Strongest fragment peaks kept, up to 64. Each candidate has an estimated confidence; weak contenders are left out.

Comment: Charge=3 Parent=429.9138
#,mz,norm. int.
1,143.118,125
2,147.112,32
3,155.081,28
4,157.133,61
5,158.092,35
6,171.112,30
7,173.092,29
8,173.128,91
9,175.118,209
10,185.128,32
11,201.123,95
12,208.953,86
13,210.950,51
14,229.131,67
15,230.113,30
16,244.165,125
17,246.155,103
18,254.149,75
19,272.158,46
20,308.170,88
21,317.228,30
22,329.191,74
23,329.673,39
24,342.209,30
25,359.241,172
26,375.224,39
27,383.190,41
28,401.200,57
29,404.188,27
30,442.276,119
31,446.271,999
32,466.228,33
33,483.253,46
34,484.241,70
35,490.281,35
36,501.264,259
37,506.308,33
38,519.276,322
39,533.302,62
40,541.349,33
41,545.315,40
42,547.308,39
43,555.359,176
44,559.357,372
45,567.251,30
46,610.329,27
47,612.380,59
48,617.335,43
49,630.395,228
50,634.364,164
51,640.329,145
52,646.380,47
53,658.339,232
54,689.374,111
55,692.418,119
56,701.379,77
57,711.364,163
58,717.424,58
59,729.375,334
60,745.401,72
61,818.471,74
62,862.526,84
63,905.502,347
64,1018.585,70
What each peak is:
143.118: Imm-K(ac)
157.133: internal AL-CO
158.092: y1-NH3
173.128: internal LS-CO
175.118: y1
185.128: internal AL
201.123: internal LS
229.131: y2-NH3
244.165: internal TK[Acetyl]-CO
246.155: y2
254.149: internal TK[Acetyl]-H2O
272.158: internal TK[Acetyl]
329.673: b5++
342.209: y3-NH3
359.241: y3
383.190: internal ETK[Acetyl]-H2O
401.200: internal ETK[Acetyl]
446.271: y4
541.349: y5-H2O
559.357: y5
612.380: y6-H2O
630.395: y6
640.329: b5-H2O
658.339: b5
701.379: a6
711.364: b6-H2O
729.375: b6
First choice: EKETK[Acetyl]ALSLAR [0.90]
Calculated mass: 1286.7194 Da; Mass error: +0.1 ppm; Share of listed intensity explained: 57%; Cleavages seen: 6 of 10

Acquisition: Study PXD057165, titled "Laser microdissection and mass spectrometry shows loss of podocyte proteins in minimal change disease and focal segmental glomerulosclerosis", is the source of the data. Species sampled: Homo sapiens. Experimental condition: material: kidney glomeruli (laser-microdissected, FFPE biopsy); clinical group: membranous nephropathy. Proteins were cut into peptides with trypsin. The experiment used Q Exactive as its mass spectrometer.